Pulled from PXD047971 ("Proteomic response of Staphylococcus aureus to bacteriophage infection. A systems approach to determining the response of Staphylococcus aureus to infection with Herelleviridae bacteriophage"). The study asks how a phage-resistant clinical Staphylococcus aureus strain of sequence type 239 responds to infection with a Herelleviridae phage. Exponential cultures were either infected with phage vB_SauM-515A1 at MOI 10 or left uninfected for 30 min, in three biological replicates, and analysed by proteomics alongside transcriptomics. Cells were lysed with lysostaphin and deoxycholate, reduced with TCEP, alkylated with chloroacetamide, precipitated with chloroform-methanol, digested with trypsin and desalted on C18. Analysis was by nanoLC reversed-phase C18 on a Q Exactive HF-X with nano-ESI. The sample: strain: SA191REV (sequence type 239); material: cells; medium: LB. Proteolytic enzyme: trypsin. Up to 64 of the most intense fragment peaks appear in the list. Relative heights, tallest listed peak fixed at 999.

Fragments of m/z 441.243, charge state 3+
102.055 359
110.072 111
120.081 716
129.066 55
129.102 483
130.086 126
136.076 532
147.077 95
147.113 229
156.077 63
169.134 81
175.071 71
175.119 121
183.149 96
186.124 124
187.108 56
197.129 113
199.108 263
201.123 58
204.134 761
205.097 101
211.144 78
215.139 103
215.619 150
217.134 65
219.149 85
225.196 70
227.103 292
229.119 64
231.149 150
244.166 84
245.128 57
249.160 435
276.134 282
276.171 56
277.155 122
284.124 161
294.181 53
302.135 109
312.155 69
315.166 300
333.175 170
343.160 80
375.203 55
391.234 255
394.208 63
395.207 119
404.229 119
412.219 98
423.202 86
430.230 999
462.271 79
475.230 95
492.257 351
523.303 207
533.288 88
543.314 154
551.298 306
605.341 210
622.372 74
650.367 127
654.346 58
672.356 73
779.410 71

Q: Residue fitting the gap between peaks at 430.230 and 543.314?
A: The spacing comes out at 113.084. That corresponds to leucine or isoleucine (L/I), residue mass 113.084.

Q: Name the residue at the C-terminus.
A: Lysine [K].

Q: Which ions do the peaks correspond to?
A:
147.11  y1 +K
204.13  y2 +G
333.18  y3 +E
430.23  y4 +P
215.62  y4^2
543.31  y5 +L
672.36  y6 +E
276.17  b2 +KF
404.23  b4 +GA
551.30  b5 +F
650.37  b6 +V
779.41  b7 +E
129.10  y1-18
130.09  y1-17
186.12  y2-18
187.11  y2-17
315.17  y3-18
412.22  y4-18
654.35  y6-18
533.29  b5-18
523.30  a5
622.37  a6
129.07  GA internal
183.15  LP-28 internal
199.11  PE-28 internal
201.12  VE-28 internal
205.10  FG internal
211.14  LP internal
227.10  PE internal
229.12  VE internal
276.13  FGA internal
284.12  PEG internal
375.20  GAFV internal
423.20  FGAF internal
102.06  imm. E
120.08  imm. F

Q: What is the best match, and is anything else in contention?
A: KFGAFVELPEGK
Assignment confidence: confident

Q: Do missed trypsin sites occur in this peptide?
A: 1, namely after K1.